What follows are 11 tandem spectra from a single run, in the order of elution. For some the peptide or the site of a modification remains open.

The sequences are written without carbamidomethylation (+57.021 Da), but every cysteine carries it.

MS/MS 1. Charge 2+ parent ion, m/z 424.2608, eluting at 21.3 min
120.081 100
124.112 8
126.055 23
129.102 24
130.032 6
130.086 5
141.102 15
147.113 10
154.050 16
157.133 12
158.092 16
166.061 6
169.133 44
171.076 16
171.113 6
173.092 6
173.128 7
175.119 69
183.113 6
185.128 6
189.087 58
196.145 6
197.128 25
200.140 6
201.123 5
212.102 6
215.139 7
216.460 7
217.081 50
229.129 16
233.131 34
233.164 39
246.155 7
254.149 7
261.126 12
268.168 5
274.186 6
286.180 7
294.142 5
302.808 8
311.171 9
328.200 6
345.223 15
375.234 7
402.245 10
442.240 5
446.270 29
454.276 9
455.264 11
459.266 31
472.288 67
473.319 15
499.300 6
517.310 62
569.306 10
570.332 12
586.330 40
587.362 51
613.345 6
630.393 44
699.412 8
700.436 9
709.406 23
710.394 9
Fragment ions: 120.081 imm. F, 587.362 y5, 233.164 a2, 129.102 y1-H2O, 473.319 y4, 570.332 y5-NH3, 147.113 y1, 700.436 y6, 130.086 y1-NH3
Putative peptide: FINGLRK
How sure: 0.75
Also possible: none
Apparently also in the isolation window: M[+15.9949]LNPTVR, charge 2, m/z 423.73; its peaks: 175.119 y1, 261.126 b2, 274.186 y2, 375.234 y3, 472.288 y4, 586.330 y5, 699.412 y6

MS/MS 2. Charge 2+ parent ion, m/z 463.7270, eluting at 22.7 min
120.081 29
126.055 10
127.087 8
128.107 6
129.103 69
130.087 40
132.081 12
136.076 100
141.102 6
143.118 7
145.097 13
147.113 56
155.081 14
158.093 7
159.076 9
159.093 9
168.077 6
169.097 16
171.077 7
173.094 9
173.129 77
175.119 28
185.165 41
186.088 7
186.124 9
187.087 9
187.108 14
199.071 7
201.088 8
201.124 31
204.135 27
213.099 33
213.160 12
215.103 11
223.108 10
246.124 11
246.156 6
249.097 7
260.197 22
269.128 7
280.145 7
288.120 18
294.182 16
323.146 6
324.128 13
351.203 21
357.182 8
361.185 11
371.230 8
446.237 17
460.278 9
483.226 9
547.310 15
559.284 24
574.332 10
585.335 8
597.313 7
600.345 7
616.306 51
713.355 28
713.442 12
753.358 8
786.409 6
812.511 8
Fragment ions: 136.076 imm. Y, 129.103 y1-H2O, 147.113 y1, 130.087 y1-NH3, 260.197 y2, 288.120 internal SAE, 547.310 y5, 460.278 y4, 371.230 y3-H2O, 199.071 b2-H2O
Putative peptide: ESYSAEIK
How sure: 0.75
Also possible: none

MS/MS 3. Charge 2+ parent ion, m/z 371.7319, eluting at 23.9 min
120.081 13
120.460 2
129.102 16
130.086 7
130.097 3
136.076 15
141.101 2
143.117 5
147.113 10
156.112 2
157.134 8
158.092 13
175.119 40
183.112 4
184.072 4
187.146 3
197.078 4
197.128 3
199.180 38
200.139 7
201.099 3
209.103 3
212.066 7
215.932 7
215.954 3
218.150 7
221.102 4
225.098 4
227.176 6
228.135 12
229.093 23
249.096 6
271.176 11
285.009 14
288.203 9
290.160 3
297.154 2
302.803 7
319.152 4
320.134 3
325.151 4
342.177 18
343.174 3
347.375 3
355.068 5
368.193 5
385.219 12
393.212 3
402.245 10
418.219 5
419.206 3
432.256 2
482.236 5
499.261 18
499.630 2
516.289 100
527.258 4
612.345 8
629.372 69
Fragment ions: none
Putative peptide: no reliable match

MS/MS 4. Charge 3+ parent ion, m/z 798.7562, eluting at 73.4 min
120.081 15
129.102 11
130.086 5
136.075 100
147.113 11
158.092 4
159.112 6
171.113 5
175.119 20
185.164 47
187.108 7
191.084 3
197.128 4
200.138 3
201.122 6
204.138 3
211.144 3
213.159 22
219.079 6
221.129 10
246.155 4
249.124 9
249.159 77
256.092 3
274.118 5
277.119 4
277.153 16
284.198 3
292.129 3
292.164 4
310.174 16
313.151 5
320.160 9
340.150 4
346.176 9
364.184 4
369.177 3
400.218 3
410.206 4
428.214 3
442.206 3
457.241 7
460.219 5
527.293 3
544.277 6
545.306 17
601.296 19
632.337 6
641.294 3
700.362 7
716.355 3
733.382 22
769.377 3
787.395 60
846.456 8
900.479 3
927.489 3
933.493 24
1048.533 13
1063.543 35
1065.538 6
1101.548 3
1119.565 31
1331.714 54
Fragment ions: none
Putative peptide: not identified

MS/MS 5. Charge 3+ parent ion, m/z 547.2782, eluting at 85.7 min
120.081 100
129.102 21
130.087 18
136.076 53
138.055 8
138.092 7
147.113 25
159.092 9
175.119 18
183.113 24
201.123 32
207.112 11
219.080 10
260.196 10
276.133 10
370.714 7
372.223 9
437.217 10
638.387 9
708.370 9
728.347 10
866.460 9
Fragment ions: none
Putative peptide: unknown

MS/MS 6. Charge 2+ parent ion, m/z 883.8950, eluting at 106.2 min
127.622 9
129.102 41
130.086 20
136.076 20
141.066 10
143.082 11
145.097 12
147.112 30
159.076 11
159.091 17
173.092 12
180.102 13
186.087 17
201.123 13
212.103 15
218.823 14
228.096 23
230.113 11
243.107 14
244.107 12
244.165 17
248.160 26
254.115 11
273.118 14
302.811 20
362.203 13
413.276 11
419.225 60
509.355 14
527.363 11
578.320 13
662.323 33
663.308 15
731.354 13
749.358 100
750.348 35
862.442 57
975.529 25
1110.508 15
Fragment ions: none
Putative peptide: unidentified

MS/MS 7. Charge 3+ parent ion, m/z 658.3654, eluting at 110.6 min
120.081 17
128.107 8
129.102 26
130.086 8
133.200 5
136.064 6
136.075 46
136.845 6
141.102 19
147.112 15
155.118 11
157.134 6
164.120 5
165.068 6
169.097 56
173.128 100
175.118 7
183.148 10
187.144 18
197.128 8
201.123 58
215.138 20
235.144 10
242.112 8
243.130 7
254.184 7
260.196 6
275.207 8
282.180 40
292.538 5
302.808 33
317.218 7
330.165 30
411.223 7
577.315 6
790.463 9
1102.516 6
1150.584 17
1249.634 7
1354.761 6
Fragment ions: none
Putative peptide: no peptide assigned

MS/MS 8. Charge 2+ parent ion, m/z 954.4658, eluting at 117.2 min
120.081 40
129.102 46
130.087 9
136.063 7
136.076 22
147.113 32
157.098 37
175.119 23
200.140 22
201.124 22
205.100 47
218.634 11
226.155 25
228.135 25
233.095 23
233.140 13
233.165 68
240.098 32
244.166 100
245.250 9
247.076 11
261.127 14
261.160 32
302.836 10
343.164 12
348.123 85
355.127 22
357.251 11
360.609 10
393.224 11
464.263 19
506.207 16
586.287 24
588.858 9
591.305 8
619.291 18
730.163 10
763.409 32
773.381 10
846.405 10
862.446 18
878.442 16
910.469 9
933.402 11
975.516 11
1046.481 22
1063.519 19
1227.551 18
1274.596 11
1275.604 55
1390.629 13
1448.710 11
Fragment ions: 244.166 y2, 348.123 b3, 205.100 a2, 129.102 y1-H2O, 147.113 y1, 226.155 y2-H2O, 228.135 internal IGG, 233.095 b2, 136.076 imm. Y, 1046.481 b10, 862.446 y7, 619.291 internal PYMNL, 506.207 internal PYMN, 343.164 internal DIGG, 933.402 b9, 357.251 y3, 130.087 y1-NH3
Putative peptide: TMDIGGDKDLPYMNLPK
How sure: 0.90
Also possible: none
Calculated mass: 1906.9169 Da
Precursor mass error: +0.1 ppm
Explained intensity: 43%

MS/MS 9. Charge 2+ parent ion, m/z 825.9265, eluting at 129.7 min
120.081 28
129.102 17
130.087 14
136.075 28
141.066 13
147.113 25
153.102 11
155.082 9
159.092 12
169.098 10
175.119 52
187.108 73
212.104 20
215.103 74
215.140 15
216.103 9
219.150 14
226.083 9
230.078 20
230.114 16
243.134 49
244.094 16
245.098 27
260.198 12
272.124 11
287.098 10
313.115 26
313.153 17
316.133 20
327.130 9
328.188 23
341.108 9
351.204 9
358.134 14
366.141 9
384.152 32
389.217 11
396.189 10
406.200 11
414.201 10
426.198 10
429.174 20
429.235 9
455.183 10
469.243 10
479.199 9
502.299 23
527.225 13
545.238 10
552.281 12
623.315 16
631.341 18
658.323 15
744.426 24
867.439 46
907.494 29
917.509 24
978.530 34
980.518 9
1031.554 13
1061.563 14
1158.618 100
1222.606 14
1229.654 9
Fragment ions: 215.103 b2, 187.108 a2, 867.439 y9, 120.081 imm. F, 147.113 y1, 212.104 internal GAT-H2O, 129.102 y1-H2O, 244.094 internal DGA, 623.315 y7, 230.114 internal GAT, 130.087 y1-NH3, 552.281 y6, 272.124 b3, 426.198 b5-H2O, 980.518 y10, 351.204 y3
Putative peptide: VDGATQVLPFAGGSFGK
How sure: 0.90
Also possible: none
Calculated mass: 1649.8413 Da
Precursor mass error: -1.7 ppm
Explained intensity: 31%

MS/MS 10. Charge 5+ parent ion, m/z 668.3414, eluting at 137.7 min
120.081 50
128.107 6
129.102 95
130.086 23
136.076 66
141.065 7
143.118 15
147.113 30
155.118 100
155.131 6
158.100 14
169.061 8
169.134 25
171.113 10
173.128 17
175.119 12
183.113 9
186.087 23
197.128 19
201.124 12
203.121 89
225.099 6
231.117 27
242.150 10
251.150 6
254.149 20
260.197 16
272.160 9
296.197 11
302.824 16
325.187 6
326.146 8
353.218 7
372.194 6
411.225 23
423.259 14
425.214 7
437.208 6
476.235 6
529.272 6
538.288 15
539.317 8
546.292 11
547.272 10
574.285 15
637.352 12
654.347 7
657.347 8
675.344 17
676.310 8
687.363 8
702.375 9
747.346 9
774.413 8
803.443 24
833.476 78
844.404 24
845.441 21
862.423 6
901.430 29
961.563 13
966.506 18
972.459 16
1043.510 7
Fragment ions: 129.102 y1-H2O, 203.121 a2, 833.476 y7, 136.076 imm. Y, 120.081 imm. F, 147.113 y1, 231.117 b2, 411.225 internal PVVD, 130.086 y1-NH3, 260.197 y2, 538.288 y4, 574.285 internal PVVDY, 423.259 y3, 961.563 y8, 637.352 y5, 296.197 internal PVV, 326.146 internal TSH, 425.214 internal VTSH
Putative peptide: VMVTSHLGRPTEGEYNEEFSLKPVVDYLK
How sure: 0.90
Also possible: none
Calculated mass: 3336.6700 Da
Precursor mass error: +0.2 ppm
Explained intensity: 48%

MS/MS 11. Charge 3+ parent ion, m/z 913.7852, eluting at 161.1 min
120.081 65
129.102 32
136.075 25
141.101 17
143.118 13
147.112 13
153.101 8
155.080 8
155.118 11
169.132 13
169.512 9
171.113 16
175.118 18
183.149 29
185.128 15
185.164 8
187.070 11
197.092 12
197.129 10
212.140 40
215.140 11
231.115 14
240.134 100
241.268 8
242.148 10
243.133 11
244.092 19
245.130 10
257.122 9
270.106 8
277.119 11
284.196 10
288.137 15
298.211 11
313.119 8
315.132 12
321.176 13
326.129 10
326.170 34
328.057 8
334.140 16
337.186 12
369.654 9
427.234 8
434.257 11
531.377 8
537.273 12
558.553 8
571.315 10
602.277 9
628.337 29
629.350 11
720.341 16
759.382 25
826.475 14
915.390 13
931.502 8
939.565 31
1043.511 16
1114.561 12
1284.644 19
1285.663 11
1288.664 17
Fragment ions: none
Putative peptide: not identified

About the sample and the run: Organisms in this study: Candida albicans and Proteus mirabilis HI4320. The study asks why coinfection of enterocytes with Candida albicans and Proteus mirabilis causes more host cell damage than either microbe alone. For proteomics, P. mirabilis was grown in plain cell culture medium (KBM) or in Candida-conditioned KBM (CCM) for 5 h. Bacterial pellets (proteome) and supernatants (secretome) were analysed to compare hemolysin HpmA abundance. Conditions of this sample: strain: HI4320; medium: KBM cell culture medium; treatment: none (unconditioned medium); time: 5 h. The enzyme used for digestion was trypsin. Data were collected on Q Exactive HF.